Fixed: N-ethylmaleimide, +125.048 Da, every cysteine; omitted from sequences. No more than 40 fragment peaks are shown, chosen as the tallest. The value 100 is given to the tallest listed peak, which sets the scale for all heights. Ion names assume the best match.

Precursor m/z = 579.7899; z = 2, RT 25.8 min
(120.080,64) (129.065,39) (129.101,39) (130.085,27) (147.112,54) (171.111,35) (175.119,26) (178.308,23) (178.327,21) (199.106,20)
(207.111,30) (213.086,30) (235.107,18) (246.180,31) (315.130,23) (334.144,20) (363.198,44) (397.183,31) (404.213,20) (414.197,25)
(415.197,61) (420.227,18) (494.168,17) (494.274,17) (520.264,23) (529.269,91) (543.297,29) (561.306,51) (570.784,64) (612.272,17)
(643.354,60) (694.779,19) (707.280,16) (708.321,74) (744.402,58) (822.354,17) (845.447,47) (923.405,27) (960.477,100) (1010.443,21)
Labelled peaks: 175.119 = y1 +R; 643.354 = y6; 744.402 = y7 +T; 845.447 = y8 +T; 960.477 = y9 +D; 529.269 = y10²⁺ +P; 199.106 = b2 +TP; 520.264 = y10-H2O²⁺; 171.111 = a2; 570.784 = parent-H2O²⁺; 414.197 = internal TTNP
Candidate: TPDTTNPSLGR (confidence 99%)
Precursor mass error: -2.1 ppm
Cleavages seen: 6 of 10
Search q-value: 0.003
Observed mass: 1157.565 Da
Cleavage: one end was not made by the enzyme
Order not fixed by the main ion series: N6-G10

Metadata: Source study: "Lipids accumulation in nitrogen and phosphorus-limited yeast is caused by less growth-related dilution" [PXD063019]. Organisms in this study: Yarrowia lipolytica and Rhodotorula toruloides. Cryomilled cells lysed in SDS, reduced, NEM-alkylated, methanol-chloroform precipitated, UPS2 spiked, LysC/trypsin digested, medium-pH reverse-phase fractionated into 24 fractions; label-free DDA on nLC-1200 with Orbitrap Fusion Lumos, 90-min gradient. Sample conditions: strain: IFO0880; material: cells; method: label-free data-dependent acquisition, Orbitrap Fusion Lumos. The digesting enzyme was trypsin. Fragmentation used: HCD.